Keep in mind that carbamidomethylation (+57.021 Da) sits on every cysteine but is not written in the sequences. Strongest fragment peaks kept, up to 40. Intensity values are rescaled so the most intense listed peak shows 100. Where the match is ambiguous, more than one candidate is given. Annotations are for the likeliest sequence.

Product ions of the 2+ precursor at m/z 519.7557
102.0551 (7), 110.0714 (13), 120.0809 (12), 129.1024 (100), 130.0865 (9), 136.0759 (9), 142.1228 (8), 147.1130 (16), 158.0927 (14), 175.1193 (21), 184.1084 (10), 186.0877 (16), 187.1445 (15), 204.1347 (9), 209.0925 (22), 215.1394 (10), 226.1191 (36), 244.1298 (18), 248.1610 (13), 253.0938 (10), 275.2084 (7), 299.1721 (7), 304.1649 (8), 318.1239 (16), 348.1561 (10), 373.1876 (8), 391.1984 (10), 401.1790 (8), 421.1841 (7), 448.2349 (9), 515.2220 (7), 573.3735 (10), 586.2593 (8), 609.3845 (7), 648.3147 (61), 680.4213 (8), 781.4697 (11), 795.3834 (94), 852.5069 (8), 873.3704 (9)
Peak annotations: y6 795.3834; y5 648.3147; b2-H2O 226.1191; y1 175.1193; b2 244.1298; y2-NH3 318.1239; y1-NH3 158.0927; immonium F 120.0809; int FEA 348.1561; b3 391.1984; y3 448.2349; b3-H2O 373.1876; immonium E 102.0551
Proposed peptides:
- DKFEALCR | 95%
Mods: only the fixed ones
Elemental formula: C44H71N13O14S
Error: +0.4 ppm
Intensity explained: 46%
Backbone bonds with an ion: 4 of 7
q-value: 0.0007
Species: Fusobacterium nucleatum

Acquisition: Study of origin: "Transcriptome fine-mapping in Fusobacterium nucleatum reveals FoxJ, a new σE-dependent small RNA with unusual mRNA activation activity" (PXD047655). Species: Fusobacterium nucleatum subsp. nucleatum ATCC 23726. Sample conditions: strain: ATCC 23726; material: cells; genome: NZ_CP028109.1. Digestion enzyme: trypsin. Run on Orbitrap Fusion, fragmented with HCD.